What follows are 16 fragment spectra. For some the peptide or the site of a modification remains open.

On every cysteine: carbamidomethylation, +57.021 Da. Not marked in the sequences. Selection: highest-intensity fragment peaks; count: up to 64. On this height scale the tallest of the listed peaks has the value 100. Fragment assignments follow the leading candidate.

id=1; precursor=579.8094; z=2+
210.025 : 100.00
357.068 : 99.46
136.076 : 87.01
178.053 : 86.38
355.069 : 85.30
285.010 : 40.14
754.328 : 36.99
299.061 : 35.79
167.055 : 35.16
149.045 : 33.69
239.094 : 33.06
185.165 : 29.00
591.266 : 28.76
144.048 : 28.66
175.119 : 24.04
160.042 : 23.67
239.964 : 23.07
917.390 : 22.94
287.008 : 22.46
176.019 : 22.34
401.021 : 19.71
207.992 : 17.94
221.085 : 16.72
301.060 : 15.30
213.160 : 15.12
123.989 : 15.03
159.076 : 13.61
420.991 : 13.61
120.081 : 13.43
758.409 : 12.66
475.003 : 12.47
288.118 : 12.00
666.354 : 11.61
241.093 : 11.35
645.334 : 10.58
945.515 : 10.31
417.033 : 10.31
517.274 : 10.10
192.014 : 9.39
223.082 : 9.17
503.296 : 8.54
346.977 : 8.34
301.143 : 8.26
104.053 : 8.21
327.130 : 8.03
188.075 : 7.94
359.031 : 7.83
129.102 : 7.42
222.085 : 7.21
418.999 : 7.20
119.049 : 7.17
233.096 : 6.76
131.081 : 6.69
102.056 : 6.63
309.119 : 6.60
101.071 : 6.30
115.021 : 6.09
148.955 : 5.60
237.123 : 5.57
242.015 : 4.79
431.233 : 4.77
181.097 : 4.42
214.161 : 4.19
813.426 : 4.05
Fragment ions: 175.119 y1 +R | 517.274 y5 | 645.334 y6 +Q | 758.409 y7 +L | 159.076 b2 +SA | 288.118 b3 +E | 131.081 a2 | 101.071 immonium Q | 102.056 immonium E
Peptide call: SAELLQAAAER (90%)
Formula: C48H83N15O18 | Bonds covered: 6 of 10 | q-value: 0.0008 | Precursor neutral mass: 1157.604 Da

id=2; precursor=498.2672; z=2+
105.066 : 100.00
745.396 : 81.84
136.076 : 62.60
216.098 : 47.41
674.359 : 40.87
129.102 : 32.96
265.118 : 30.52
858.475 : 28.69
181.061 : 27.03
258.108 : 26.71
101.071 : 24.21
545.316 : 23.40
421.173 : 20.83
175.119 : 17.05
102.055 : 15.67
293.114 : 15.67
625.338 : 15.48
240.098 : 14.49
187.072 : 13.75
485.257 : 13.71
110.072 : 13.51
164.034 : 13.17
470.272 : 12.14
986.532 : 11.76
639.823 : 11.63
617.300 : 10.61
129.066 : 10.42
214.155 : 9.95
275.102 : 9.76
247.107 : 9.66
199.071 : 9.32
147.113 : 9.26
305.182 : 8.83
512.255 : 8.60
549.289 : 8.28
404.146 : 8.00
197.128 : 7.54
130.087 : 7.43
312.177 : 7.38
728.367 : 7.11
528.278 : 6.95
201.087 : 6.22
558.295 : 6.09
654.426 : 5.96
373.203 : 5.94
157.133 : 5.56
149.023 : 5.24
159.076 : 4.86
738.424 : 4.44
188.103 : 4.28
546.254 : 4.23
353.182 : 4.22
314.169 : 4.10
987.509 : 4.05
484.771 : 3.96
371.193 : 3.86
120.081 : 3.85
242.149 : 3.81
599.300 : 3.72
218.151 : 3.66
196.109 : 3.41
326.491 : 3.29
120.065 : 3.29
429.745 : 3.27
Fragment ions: 175.119 y1 +R | 312.177 y2 +H | 512.255 y4 +AE | 625.338 y5 +L | 738.424 y6 +L | 187.072 b2 +GE | 258.108 b3 +A | 371.193 b4 +L | 240.098 b3-H2O | 353.182 b4-H2O | 159.076 a2 | 102.055 immonium E | 110.072 immonium H
Peptide call: GEALLAEHR (90%)
Formula: C42H70N14O14 | Bonds covered: 6 of 8 | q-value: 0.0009 | Precursor neutral mass: 994.520 Da

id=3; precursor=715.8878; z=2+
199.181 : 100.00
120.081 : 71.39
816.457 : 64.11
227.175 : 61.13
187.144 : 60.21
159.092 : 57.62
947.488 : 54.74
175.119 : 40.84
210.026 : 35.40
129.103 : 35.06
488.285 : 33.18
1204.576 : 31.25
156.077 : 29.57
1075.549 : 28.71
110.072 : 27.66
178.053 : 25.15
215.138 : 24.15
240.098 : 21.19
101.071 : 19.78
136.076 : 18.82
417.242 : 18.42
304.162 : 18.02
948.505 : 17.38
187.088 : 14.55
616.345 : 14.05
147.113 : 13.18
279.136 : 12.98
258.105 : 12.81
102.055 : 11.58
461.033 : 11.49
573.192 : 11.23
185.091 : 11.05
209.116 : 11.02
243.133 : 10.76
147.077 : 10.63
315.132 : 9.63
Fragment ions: 175.119 y1 +R | 304.162 y2 +E | 417.242 y3 +I | 488.285 y4 +A | 616.345 y5 +Q | 816.457 y7 +SL | 947.488 y8 +M | 1075.549 y9 +Q | 1204.576 y10 +E | 227.175 b2 +LL | 199.181 a2 | 215.138 internal-LE-CO | 243.133 internal-LE | 101.071 immonium Q | 102.055 immonium E
Peptide call: LLEQMSLQAIER (99%)
Formula: C61H107N17O20S | Bonds covered: 9 of 11 | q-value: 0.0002 | Precursor neutral mass: 1429.761 Da

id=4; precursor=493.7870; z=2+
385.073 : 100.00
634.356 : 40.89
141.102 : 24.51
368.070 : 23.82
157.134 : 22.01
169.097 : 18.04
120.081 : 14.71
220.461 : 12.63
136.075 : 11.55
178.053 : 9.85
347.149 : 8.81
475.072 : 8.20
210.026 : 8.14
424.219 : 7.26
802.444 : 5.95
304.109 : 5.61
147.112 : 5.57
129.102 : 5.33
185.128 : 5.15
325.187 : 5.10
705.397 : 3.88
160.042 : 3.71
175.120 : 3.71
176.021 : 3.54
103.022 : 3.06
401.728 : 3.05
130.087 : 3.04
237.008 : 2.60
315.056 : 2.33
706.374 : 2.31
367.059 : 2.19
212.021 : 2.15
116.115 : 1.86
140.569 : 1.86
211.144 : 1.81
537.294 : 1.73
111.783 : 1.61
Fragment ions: 147.112 y1 +K | 424.219 y3 +NY | 634.356 y5 +PL | 705.397 y6 +A | 802.444 y7 +P | 401.728 y7++ | 185.128 b2 +AI | 129.102 y1-H2O | 130.087 y1-NH3 | 157.134 a2 | 325.187 internal-PLN | 136.075 immonium Y
Peptide call: AIPAPLNYK (99%)
Formula: C47H75N11O12 | Bonds covered: 5 of 8 | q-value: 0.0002 | Precursor neutral mass: 985.559 Da

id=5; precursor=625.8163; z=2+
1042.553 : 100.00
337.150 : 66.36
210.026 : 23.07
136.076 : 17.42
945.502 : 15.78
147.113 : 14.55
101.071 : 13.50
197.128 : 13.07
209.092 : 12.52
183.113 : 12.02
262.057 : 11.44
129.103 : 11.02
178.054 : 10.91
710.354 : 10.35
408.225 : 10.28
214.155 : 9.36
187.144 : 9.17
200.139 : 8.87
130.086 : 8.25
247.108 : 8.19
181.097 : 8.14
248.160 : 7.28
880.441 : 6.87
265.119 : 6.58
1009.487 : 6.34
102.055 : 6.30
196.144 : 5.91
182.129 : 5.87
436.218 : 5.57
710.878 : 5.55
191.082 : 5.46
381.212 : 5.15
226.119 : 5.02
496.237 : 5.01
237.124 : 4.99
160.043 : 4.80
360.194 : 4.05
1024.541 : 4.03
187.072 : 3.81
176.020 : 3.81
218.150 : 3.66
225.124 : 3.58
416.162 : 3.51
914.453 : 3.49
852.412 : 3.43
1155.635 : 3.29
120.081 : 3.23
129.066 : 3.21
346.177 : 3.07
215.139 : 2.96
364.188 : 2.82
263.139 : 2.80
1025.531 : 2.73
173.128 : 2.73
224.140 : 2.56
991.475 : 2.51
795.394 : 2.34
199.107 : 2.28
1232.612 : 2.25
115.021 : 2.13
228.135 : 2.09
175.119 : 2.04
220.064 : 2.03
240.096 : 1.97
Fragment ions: 147.113 y1 +K | 218.150 y2 +A | 381.212 y3 +Y | 496.237 y4 +D | 880.441 y8 | 1009.487 y9 +E | 129.103 y1-H2O | 130.086 y1-NH3 | 200.139 y2-H2O | 364.188 y3-NH3 | 991.475 y9-H2O | 224.140 b2-H2O | 225.124 b2-NH3 | 852.412 b8-H2O | 101.071 a1 | 214.155 a2 | 102.055 immonium E | 136.076 immonium Y
Peptide call: QIEGLDVDYAK (99%)
Formula: C55H87N13O20 | Bonds covered: 6 of 10 | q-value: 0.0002 | Precursor neutral mass: 1249.618 Da

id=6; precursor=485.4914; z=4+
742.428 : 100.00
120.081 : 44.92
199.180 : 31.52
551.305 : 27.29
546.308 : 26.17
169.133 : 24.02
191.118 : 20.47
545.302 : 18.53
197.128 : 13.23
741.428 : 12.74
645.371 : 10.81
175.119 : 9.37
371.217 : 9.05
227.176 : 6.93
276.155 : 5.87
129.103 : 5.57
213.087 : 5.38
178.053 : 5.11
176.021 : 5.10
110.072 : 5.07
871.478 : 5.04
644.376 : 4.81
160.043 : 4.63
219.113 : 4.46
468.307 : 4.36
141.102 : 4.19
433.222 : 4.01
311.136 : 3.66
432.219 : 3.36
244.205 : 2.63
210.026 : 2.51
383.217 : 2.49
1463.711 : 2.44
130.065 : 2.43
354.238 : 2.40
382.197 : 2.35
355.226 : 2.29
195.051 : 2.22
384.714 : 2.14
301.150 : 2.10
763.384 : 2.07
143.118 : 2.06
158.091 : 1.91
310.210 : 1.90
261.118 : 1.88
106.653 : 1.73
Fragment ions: 175.119 y1 +R | 383.217 y3 +HA | 551.305 y5 +PA | 276.155 y5++ | 763.384 y7 +PD | 382.197 y7++ | 219.113 b2 +AF | 158.091 y1-NH3 | 191.118 a2 | 110.072 immonium H | 120.081 immonium F
Peptide call: AFVSFHGTLDTPDPAHAR (90%)
Formula: C87H127N25O26 | Bonds covered: 5 of 17 | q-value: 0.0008 | Precursor neutral mass: 1937.936 Da

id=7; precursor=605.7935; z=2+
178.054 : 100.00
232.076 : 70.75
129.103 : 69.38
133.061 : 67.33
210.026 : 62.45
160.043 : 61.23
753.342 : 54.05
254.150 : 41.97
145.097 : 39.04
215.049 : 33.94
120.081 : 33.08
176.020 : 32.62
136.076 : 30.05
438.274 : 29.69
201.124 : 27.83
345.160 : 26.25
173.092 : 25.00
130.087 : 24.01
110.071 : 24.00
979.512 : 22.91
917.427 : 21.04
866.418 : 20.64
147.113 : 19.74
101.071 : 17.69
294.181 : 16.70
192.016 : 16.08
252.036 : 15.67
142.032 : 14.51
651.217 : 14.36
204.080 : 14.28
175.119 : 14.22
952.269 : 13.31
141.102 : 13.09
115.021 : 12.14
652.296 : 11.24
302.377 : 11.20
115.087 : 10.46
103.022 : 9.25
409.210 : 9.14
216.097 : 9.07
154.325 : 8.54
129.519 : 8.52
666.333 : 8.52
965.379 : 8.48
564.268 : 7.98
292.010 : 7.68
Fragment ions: 147.113 y1 +K | 294.181 y2 +F | 409.210 y3 +D | 652.296 y6 +GGE | 753.342 y7 +T | 866.418 y8 +I | 979.512 y9 +L | 232.076 b2 +AC | 345.160 b3 +L | 129.103 y1-H2O | 130.087 y1-NH3 | 204.080 a2 | 216.097 internal-TGG | 120.081 immonium F
Peptide call: ACLITGGEDFK (99%)
Formula: C52H83N13O18S | Bonds covered: 7 of 10 | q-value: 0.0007 | Precursor neutral mass: 1209.572 Da

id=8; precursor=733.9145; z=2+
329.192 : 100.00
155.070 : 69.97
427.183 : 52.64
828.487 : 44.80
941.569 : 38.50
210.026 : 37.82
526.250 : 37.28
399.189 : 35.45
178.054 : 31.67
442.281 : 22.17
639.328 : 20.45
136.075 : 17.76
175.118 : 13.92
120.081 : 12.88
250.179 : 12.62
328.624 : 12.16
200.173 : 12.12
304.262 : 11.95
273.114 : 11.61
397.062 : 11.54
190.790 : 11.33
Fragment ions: 175.118 y1 +R | 329.192 y3 +PG | 442.281 y4 +I | 828.487 y8 | 941.569 y9 +I | 427.183 b4 | 526.250 b5 +V | 639.328 b6 +I | 399.189 a4
Peptide call: [Gln->pyro-Glu]-QSDIVITTALIPGR (90%)
Formula: C65H111N17O21 | Bonds covered: 6 of 13 | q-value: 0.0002 | Precursor neutral mass: 1465.814 Da

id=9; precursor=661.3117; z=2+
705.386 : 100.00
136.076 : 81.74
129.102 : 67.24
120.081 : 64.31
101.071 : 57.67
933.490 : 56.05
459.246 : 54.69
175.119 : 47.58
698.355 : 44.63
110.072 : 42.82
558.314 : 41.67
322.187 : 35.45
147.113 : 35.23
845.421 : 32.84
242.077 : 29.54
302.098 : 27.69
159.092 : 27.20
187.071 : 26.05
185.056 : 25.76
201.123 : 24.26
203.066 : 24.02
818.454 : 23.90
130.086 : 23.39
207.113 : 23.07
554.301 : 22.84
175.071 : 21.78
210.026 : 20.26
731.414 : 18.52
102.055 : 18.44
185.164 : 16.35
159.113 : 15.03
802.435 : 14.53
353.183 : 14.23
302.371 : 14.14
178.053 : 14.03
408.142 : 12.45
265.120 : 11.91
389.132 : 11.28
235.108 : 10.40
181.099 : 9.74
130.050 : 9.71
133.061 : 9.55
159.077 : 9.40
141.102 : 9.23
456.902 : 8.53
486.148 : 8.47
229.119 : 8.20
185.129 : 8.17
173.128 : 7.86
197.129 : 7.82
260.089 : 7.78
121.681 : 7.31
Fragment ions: 175.119 y1 +R | 322.187 y2 +F | 459.246 y3 +H | 558.314 y4 +V | 705.386 y5 +F | 933.490 y7 +DI | 203.066 b2 +DS | 260.089 b3 +G | 389.132 b4 +E | 185.056 b2-H2O | 242.077 b3-H2O | 486.148 b5-H2O | 175.071 a2 | 159.077 internal-GE-CO | 187.071 internal-GE | 201.123 internal-DI-CO | 229.119 internal-DI | 302.098 internal-GED | 102.055 immonium E | 110.072 immonium H | 120.081 immonium F
Peptide call: DSGEDIFVHFR (99%)
Formula: C59H84N16O19 | Bonds covered: 8 of 10 | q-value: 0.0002 | Precursor neutral mass: 1320.609 Da

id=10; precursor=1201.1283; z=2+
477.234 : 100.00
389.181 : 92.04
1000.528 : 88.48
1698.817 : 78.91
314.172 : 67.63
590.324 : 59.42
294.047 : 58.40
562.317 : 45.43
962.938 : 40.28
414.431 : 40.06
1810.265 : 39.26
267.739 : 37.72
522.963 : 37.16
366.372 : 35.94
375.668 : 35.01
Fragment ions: 1000.528 y10 | 314.172 b3 +LAE | 477.234 b4 +Y | 590.324 b5 +L
Peptide call: LAEYLIGGVAADDLPASEGADILK (60%)
Precursor neutral mass: 2400.242 Da

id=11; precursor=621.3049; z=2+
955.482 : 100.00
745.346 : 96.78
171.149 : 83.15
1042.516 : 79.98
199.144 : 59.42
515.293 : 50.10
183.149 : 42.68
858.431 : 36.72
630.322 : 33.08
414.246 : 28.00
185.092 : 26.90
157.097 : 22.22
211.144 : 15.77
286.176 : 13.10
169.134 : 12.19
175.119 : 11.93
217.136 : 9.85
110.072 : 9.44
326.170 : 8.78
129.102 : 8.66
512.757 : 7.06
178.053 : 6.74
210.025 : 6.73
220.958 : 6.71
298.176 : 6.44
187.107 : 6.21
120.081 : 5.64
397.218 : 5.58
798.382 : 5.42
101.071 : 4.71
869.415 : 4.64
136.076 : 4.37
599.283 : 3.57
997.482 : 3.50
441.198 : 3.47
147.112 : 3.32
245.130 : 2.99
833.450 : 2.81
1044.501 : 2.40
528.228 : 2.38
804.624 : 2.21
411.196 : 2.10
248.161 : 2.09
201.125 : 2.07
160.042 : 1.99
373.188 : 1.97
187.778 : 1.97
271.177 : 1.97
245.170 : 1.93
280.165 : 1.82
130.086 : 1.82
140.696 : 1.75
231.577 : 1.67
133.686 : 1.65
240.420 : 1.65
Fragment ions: 147.112 y1 +K | 248.161 y2 +T | 599.283 y5 +GYM | 798.382 y8 +GAA | 869.415 y9 +A | 997.482 y10 +Q | 245.130 b2 +LM | 373.188 b3 +Q | 129.102 y1-H2O | 130.086 y1-NH3 | 217.136 a2 | 101.071 immonium Q | 136.076 immonium Y
Peptide call: LMQAGAAGYMTK (90%)
Formula: C53H88N14O16S2 | Bonds covered: 6 of 11 | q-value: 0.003 | Precursor neutral mass: 1240.595 Da

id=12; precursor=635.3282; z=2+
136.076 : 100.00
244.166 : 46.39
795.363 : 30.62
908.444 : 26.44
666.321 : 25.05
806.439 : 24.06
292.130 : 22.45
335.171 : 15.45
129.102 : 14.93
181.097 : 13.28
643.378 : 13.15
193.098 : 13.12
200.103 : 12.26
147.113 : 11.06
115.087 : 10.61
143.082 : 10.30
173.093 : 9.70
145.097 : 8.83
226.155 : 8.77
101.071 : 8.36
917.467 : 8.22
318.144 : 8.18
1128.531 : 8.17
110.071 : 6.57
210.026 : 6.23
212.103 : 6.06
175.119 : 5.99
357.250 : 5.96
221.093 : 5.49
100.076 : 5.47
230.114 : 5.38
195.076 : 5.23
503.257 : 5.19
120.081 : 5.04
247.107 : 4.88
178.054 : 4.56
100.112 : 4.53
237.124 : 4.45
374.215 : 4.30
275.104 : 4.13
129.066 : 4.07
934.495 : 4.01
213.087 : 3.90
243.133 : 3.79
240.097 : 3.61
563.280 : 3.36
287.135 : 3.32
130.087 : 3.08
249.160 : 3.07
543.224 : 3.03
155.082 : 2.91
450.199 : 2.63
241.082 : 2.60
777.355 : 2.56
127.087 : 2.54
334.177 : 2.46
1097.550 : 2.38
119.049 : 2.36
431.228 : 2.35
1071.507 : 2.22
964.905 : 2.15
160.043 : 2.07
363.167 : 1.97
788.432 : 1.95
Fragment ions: 147.113 y1 +K | 244.166 y2 +P | 357.250 y3 +L | 643.378 y6 +GTQ | 806.439 y7 +Y | 934.495 y8 +Q | 1097.550 y9 +Y | 173.093 b2 +AT | 129.102 y1-H2O | 130.087 y1-NH3 | 226.155 y2-H2O | 788.432 y7-H2O | 917.467 y8-NH3 | 155.082 b2-H2O | 318.144 b3-H2O | 145.097 a2 | 193.098 internal-YG-CO | 212.103 internal-TQ-H2O | 221.093 internal-YG | 230.114 internal-TQ | 287.135 internal-GTQ | 292.130 internal-YQ | 450.199 internal-QYGT | 101.071 immonium Q | 136.076 immonium Y
Peptide call: ATYQYGTQLPK (99%)
Formula: C58H88N14O18 | Bonds covered: 7 of 10 | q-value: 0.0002 | Precursor neutral mass: 1268.642 Da

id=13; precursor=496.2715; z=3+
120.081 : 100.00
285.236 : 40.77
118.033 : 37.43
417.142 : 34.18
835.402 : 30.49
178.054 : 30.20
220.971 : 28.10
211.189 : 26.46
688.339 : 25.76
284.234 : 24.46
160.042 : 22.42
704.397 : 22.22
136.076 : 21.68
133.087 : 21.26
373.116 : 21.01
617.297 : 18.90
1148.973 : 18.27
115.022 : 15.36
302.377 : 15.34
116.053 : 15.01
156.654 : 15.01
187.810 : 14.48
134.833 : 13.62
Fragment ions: 617.297 y5 | 688.339 y6 +A | 835.402 y7 +F | 120.081 immonium F
Peptide call: GATLVPLFAEGQQR (60%)
Precursor neutral mass: 1485.793 Da

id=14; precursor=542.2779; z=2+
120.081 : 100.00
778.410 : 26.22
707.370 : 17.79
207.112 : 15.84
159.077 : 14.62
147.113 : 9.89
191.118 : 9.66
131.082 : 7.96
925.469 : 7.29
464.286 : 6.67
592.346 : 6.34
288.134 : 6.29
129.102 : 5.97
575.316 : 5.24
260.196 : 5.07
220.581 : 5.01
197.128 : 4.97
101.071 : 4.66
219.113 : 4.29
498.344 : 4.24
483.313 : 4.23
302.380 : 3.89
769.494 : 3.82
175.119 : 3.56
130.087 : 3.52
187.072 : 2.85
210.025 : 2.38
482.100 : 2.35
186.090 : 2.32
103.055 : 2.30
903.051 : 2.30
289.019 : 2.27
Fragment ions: 147.113 y1 +K | 260.196 y2 +L | 464.286 y4 +GF | 592.346 y5 +Q | 707.370 y6 +D | 778.410 y7 +A | 925.469 y8 +F | 159.077 b2 +AS | 129.102 y1-H2O | 130.087 y1-NH3 | 575.316 y5-NH3 | 288.134 b3-H2O | 131.082 a2 | 187.072 internal-AD | 191.118 internal-FA-CO | 219.113 internal-FA | 101.071 immonium Q | 120.081 immonium F
Peptide call: ASFADQGFLK (99%)
Formula: C50H74N12O15 | Bonds covered: 7 of 9 | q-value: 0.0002 | Precursor neutral mass: 1082.541 Da

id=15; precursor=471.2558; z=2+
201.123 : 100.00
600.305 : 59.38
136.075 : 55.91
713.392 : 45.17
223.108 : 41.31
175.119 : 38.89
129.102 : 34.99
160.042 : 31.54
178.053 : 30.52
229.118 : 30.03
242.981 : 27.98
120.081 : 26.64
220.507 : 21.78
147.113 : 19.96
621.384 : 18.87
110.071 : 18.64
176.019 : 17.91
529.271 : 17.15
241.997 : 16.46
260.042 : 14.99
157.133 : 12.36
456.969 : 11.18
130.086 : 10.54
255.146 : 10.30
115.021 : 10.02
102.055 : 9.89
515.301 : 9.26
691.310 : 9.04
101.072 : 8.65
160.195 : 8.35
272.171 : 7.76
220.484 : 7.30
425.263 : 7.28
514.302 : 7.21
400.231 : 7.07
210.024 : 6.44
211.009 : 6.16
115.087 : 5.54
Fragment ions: 175.119 y1 +R | 272.171 y2 +P | 400.231 y3 +Q | 529.271 y4 +E | 600.305 y5 +A | 713.392 y6 +L | 229.118 b2 +DL | 255.146 y2-NH3 | 201.123 a2 | 101.072 immonium Q | 102.055 immonium E
Peptide call: DLLAEQPR (99%)
Formula: C40H68N12O14 | Bonds covered: 6 of 7 | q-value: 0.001 | Precursor neutral mass: 940.497 Da

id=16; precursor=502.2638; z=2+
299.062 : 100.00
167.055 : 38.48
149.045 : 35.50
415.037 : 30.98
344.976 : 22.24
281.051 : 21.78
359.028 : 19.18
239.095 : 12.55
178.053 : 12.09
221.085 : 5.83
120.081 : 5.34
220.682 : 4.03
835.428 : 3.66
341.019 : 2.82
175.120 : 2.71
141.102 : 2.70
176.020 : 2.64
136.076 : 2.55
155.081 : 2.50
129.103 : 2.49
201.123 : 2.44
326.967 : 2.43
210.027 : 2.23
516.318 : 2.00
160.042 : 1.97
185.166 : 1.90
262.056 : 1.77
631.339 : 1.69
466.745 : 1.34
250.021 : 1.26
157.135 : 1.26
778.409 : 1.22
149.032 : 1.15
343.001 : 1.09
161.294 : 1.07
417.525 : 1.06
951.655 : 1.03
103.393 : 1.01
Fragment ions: 175.120 y1 +R | 516.318 y4 +VLE | 631.339 y5 +D | 778.409 y6 +F | 835.428 y7 +G | 466.745 y8++ +P | 141.102 a2 | 120.081 immonium F
Peptide call: APGFDVLER (90%)
Formula: C45H70N12O14 | Bonds covered: 6 of 8 | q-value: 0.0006 | Precursor neutral mass: 1002.513 Da

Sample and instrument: Proteins were digested with trypsin. What were the spectra measured on? Orbitrap Fusion. Multiply charged fragments may be listed at their singly charged m/z, since the data were charge-deconvoluted.